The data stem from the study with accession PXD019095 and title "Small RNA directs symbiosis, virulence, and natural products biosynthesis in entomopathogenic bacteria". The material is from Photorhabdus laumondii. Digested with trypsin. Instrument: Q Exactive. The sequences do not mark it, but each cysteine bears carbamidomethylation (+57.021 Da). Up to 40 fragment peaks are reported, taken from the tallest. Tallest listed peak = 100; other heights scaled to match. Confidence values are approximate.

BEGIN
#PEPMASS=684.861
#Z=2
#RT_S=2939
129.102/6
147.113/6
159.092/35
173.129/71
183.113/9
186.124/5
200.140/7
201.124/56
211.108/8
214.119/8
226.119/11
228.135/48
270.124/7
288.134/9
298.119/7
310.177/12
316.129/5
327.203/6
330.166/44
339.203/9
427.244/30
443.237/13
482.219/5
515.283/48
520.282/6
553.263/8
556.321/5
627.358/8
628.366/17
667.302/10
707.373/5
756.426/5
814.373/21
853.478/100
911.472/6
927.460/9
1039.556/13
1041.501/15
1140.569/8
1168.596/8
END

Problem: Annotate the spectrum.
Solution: 147.11 (y1 +K), 515.28 (y5), 628.37 (y6 +L), 756.43 (y7 +Q), 853.48 (y8 +P), 427.24 (y8^2), 1039.56 (y9 +W), 520.28 (y9^2), 1168.60 (y10 +E), 201.12 (b2 +SI), 330.17 (b3 +E), 129.10 (y1-H2O), 183.11 (b2-H2O), 173.13 (a2), 226.12 (internal PQ), 288.13 (internal EW-CO), 298.12 (internal EW-H2O), 316.13 (internal EW), 339.20 (internal PQL), 159.09 (imm W)

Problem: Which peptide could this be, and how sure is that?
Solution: SIEWPQLPAAEK
Chance of being right: 99%
Next best: none

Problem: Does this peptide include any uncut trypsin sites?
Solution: No missed cleavages.

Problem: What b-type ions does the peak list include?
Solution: b2 and b3.

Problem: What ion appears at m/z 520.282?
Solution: The identity of the m/z 520.282 peak is y9^2: the last 9 residues (WPQLPAAEK), charge 2+.